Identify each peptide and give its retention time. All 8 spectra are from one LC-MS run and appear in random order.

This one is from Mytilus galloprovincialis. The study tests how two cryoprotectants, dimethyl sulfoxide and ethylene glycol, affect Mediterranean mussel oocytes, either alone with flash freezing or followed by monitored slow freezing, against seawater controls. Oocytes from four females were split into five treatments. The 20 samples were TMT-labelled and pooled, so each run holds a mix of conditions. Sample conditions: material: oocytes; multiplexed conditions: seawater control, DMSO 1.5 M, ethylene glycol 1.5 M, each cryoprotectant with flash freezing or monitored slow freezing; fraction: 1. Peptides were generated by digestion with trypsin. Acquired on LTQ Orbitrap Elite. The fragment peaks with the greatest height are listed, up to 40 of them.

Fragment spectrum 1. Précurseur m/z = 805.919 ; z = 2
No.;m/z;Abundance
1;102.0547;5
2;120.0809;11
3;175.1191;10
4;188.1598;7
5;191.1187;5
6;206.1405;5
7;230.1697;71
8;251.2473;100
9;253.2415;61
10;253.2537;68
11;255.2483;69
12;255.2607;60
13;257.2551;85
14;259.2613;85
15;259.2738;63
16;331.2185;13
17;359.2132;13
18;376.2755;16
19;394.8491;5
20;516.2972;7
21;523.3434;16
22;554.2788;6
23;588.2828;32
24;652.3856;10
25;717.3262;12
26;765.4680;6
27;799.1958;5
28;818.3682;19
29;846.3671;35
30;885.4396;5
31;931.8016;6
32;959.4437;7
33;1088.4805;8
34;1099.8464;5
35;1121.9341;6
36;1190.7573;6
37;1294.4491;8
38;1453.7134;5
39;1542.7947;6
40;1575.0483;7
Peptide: [TMT6plex]-ENDEEIEFK[TMT6plex] (confidence 99%)
What each peak is:
tag ion	230.1697
b5	846.3671
b3	588.2828
a5	818.3682
y1	376.2755
y2	523.3434
a1	331.2185
b1	359.2132
b4	717.3262
F immonium	120.0809
y3	652.3856
b7	1088.4805
b6	959.4437
y4	765.4680
E immonium	102.0547
RT: 106.2 min

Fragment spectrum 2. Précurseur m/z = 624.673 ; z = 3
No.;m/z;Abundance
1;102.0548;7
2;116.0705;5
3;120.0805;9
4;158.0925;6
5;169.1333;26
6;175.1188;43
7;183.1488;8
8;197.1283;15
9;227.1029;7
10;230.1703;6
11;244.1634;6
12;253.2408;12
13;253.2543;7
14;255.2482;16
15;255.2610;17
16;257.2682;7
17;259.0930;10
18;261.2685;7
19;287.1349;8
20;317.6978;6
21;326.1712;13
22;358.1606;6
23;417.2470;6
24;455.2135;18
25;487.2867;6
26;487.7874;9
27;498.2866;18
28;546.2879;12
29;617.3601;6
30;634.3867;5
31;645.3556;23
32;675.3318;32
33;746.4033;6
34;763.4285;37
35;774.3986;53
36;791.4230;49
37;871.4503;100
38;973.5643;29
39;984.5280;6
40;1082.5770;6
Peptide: [TMT6plex]-REFEPLPVEEIER (confidence 99%)
What each peak is:
y7	871.4503
y6	774.3986
b4	791.4230
y1	175.1188
a4	763.4285
y5	675.3318
internal PV-CO	169.1333
b3-NH3	645.3556
internal PVEE	455.2135
b2-NH3	498.2866
internal PV	197.1283
internal PVE	326.1712
y4	546.2879
internal EE	259.0930
F immonium	120.0805
y2-NH3	287.1349
internal EP	227.1029
E immonium	102.0548
y1-NH3	158.0925
internal VEE	358.1606
tag ion	230.1703
y3	417.2470
y8	984.5280
a3	634.3867
RT: 118.4 min

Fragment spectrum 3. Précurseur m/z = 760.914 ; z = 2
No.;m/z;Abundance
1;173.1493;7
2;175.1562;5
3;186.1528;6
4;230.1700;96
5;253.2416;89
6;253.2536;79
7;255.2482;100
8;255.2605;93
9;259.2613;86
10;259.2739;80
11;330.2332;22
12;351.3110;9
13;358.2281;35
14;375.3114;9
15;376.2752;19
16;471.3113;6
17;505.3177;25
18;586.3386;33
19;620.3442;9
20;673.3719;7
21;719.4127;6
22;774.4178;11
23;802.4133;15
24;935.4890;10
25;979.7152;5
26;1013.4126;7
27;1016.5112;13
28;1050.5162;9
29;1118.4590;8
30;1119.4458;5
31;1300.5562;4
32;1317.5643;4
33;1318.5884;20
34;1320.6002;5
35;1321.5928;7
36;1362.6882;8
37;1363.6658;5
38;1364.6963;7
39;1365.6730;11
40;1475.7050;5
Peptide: [TMT6plex]-QLDSEVDEK[TMT6plex] (confidence 99%)
What each peak is:
tag ion	230.1700
b1	358.2281
b3	586.3386
y2	505.3177
a1	330.2332
y1	376.2752
b5	802.4133
b7	1016.5112
a5	774.4178
y6	935.4890
y7	1050.5162
y3	620.3442
b4	673.3719
y4	719.4127
b2	471.3113
RT: 88.2 min

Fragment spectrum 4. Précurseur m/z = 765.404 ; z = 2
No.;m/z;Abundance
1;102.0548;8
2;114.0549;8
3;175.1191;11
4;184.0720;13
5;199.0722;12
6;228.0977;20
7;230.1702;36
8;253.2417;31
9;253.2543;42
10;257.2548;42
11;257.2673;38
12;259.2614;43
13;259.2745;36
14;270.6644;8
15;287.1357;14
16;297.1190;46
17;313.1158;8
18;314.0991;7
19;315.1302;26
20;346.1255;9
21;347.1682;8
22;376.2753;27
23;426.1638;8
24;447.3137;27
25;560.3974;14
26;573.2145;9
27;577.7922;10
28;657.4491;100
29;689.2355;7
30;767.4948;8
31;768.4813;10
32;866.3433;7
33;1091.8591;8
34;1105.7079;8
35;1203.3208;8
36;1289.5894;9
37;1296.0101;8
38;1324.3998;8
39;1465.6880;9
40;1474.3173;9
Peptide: [Acetyl]-ANSEETAQPLAK[TMT6plex] (confidence 99%)
What each peak is:
y4	657.4491
b3-H2O	297.1190
tag ion	230.1702
y1	376.2753
y2	447.3137
b3	315.1302
b2	228.0977
y3	560.3974
a3	287.1357
y5-NH3	768.4813
internal SEE	346.1255
b5	573.2145
b1	114.0549
b4-H2O	426.1638
E immonium	102.0548
RT: 95.8 min

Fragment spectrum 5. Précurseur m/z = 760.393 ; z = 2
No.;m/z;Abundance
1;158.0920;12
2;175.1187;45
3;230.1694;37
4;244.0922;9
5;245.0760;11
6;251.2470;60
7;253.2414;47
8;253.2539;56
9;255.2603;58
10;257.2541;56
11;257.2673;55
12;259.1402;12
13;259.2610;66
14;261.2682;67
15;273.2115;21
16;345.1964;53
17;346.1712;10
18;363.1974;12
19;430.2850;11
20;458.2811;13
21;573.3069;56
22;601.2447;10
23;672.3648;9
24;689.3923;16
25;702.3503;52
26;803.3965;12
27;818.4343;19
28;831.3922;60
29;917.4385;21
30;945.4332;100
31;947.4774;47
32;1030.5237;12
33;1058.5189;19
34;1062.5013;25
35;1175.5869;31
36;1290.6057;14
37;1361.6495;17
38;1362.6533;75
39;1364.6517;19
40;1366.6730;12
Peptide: [TMT6plex]-DIDEENLVSTR (confidence 99%)
What each peak is:
b6	945.4332
b5	831.3922
b3	573.3069
b1	345.1964
b4	702.3503
y8	947.4774
y1	175.1187
tag ion	230.1694
y10	1175.5869
y9	1062.5013
a6	917.4385
b7	1058.5189
y7	818.4343
y6	689.3923
b2	458.2811
a7	1030.5237
y1-NH3	158.0920
y3	363.1974
a5	803.3965
y2-NH3	259.1402
internal DE	245.0760
a2	430.2850
y3-NH3	346.1712
y6-NH3	672.3648
internal EN	244.0922
RT: 100.8 min

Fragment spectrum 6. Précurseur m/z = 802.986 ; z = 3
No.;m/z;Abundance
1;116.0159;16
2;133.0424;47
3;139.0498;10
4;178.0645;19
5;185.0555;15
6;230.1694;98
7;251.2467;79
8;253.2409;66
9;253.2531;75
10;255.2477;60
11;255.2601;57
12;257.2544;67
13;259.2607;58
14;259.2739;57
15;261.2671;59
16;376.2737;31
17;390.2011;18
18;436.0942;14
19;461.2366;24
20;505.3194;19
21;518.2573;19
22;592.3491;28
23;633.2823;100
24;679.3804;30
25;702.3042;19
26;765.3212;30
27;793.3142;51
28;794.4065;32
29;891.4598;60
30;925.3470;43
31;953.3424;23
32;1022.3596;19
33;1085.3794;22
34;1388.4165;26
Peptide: [TMT6plex]-C[Carbamidomethyl]AGDC[Carbamidomethyl]C[Carbamidomethyl]C[Carbamidomethyl]C[Carbamidomethyl]DQPDSSEK[TMT6plex] (confidence 99%)
What each peak is:
b4	633.2823
tag ion	230.1694
y6	891.4598
b5	793.3142
C(cam) immonium	133.0424
a6	925.3470
y5	794.4065
y1	376.2737
a5	765.3212
y4	679.3804
y3	592.3491
b2	461.2366
b6	953.3424
b3	518.2573
y2	505.3194
b1	390.2011
internal DC[Carbamidomethyl]C[Carbamidomethyl]	436.0942
RT: 69.3 min

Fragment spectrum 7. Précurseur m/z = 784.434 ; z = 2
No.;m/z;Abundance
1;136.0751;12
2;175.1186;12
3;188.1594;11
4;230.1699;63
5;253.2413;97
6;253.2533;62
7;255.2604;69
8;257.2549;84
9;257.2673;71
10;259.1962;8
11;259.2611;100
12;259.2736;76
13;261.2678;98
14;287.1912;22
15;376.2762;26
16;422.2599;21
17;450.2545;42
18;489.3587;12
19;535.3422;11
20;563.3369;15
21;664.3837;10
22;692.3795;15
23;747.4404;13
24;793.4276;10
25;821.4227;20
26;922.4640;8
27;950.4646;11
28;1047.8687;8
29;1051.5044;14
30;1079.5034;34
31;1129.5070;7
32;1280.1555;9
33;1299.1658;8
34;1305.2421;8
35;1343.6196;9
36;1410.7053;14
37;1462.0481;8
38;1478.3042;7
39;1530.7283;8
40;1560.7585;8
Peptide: [TMT6plex]-GYLEEEEIK[TMT6plex] (confidence 99%)
What each peak is:
tag ion	230.1699
b2	450.2545
b7	1079.5034
y1	376.2762
b1	287.1912
a2	422.2599
b5	821.4227
b3	563.3369
b4	692.3795
y4	747.4404
y2	489.3587
Y immonium	136.0751
b6	950.4646
a3	535.3422
a5	793.4276
a4	664.3837
a1	259.1962
a6	922.4640
RT: 109.4 min

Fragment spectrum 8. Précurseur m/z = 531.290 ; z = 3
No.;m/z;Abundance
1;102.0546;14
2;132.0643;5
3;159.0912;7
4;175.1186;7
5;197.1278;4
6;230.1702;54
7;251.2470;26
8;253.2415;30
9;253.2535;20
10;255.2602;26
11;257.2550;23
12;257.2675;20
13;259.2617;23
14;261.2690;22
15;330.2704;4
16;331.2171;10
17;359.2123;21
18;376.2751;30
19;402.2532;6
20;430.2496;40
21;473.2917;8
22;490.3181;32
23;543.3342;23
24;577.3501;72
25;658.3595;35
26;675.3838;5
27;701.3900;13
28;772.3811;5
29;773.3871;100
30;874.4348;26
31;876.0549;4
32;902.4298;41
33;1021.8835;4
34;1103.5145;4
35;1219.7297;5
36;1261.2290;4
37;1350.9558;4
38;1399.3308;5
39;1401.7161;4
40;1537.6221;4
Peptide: [TMT6plex]-EALDDEISNK[TMT6plex] (confidence 99%)
What each peak is:
b5	773.3871
y3	577.3501
tag ion	230.1702
b6	902.4298
b2	430.2496
b4	658.3595
y2	490.3181
y1	376.2751
a6	874.4348
b3	543.3342
b1	359.2123
E immonium	102.0546
a1	331.2171
y2-NH3	473.2917
a2	402.2532
RT: 102.7 min